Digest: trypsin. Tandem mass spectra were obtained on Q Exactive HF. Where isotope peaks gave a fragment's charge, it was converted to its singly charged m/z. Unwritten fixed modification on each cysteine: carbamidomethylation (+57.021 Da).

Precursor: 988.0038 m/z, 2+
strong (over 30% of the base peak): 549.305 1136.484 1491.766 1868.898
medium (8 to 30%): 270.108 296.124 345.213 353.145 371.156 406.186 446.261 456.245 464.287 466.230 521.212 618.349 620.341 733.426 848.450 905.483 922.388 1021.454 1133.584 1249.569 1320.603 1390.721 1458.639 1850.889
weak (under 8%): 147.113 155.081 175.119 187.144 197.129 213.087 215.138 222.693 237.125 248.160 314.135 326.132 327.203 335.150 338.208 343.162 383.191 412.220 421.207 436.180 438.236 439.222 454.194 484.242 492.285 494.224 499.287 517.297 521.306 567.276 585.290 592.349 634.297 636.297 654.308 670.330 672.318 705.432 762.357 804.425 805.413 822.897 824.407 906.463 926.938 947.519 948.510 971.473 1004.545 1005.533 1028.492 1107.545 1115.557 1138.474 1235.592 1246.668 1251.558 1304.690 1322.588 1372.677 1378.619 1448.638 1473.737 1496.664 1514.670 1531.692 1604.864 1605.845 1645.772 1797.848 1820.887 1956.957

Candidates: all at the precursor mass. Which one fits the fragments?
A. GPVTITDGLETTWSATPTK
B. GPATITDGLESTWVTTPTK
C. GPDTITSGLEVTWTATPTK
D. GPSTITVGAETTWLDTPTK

Option: C; peptide: GPDTITSGLEVTWTATPTK. Compare the matched b and y ions: 6 for A, 5 for B, 21 for C and 8 for D.

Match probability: 0.99
Peak annotations: 1491.766 = y(14) | 1390.721 = y(13) | 345.213 = y(3) | 353.145 = b(4)-H2O | 371.156 = b(4) | 270.108 = b(3) | 456.245 = a(5) | 1133.584 = y(10) | 466.230 = b(5)-H2O | 296.124 = internal-PDT-H2O | 446.261 = y(4) | 618.349 = y(6) | 905.483 = y(8) | 1004.545 = y(9) | 804.425 = y(7) | 1604.864 = y(15) | 1473.737 = y(14)-H2O | 484.242 = b(5) | 1246.668 = y(11) | 314.135 = internal-PDT | 517.297 = y(5) | 567.276 = b(6)-H2O | 343.162 = a(4) | 155.081 = b(2) | 654.308 = b(7)-H2O | 147.113 = y(1) | 1115.557 = y(10)-H2O | 248.160 = y(2) | 499.287 = y(5)-H2O | 585.290 = b(6) | 971.473 = b(10) | 327.203 = y(3)-H2O | 672.318 = b(7) | 824.407 = b(9)-H2O